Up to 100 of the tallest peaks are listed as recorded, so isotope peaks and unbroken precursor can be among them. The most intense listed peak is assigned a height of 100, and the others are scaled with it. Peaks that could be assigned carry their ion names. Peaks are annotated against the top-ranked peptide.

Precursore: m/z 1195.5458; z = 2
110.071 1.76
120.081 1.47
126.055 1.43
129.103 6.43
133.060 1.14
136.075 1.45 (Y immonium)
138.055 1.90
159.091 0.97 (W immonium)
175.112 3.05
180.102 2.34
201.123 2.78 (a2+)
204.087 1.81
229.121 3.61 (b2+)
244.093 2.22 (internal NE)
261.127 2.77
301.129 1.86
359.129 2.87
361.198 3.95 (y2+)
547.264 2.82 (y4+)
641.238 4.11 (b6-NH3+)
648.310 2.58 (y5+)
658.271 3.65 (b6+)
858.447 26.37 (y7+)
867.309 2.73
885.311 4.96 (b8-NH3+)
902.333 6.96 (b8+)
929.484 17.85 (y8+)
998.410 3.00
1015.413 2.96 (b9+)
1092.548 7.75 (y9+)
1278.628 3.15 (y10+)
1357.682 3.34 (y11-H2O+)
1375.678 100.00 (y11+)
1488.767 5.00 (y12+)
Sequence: DLADNEDEIPWYAPLTGEWR
Probability: 99%
Modifications: none; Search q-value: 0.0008; Observed mass: 2389.077 Da

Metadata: The digestion used trypsin.